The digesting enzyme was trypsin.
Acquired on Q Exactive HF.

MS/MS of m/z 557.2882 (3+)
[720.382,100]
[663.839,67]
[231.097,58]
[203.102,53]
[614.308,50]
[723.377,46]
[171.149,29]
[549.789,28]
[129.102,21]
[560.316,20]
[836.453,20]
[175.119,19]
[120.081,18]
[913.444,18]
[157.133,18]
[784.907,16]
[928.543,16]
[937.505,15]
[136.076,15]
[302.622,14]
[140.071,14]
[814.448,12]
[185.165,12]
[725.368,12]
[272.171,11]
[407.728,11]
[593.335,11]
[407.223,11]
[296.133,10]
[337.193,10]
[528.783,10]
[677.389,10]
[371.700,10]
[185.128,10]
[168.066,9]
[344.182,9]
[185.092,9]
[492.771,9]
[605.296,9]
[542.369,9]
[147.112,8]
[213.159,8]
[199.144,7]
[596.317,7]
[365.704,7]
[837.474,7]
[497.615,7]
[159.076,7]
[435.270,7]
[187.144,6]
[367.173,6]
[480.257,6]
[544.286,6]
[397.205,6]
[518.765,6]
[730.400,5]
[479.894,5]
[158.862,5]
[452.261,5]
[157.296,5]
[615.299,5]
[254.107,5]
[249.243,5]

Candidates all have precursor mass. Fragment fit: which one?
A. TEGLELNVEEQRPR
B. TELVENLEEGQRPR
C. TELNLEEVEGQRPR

It's B: TELVENLEEGQRPR.

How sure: near certain, 99%
Peak assignments: 175.12 [y1], 185.17 [internal LV-CO], 203.10 [a2], 213.16 [internal LV], 231.10 [b2], 272.17 [y2], 344.18 [b3], 371.70 [y6 2+], 492.77 [y8 2+], 549.79 [y9 2+], 596.32 [y5-NH3], 605.30 [y10-H2O 2+], 614.31 [y10 2+], 663.84 [y11 2+], 720.38 [y12 2+], 725.37 [y6-NH3], 784.91 [y13 2+]